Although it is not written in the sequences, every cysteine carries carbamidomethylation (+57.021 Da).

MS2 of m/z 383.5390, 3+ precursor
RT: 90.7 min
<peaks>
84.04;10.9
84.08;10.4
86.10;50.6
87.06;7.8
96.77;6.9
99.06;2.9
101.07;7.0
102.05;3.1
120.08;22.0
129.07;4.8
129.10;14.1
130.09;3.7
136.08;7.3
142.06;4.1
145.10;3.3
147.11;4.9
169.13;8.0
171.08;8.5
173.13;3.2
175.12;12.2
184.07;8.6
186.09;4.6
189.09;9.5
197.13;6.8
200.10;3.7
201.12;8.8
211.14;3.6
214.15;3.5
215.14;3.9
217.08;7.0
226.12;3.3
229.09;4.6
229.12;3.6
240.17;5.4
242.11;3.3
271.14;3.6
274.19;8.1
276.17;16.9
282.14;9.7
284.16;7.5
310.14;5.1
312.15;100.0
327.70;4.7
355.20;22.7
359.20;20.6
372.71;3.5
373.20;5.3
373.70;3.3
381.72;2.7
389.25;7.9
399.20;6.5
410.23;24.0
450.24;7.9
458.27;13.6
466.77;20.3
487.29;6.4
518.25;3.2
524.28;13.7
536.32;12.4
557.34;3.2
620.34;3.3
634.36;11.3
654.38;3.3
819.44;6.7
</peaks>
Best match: TDIGQFKPSR [0.99]
Modifications: none
Calculated monoisotopic mass: 1147.5986 Da
Precursor error: -3.0 ppm
Share of listed intensity explained: 57%
Cleavages seen: 8 of 9
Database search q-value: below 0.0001
Residues the ladder does not order: P8-S9
Peak annotations: 84.04 -> Q-NH3 immonium, 84.08 -> K-NH3 immonium, 86.10 -> L/I immonium, 101.07 -> Q immonium, 120.08 -> F immonium, 175.12 -> y1, 186.09 -> GQ internal, 189.09 -> a2, 201.12 -> DI-CO internal, 217.08 -> b2, 229.12 -> DI internal, 312.15 -> b3-H2O, 359.20 -> y3, 372.71 -> y6-H2O++, 373.20 -> y6-NH3++, 381.72 -> y6++, 410.23 -> y7++, 466.77 -> y8++, 487.29 -> y4, 524.28 -> y9++, 634.36 -> y5, 819.44 -> y7

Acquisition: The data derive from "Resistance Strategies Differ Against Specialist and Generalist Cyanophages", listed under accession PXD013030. Recorded for this sample: organism: Synechococcus; treatment: cyanophage infection. Proteolytic enzyme: trypsin. Instrument used: Q Exactive. Fragmentation used: HCD.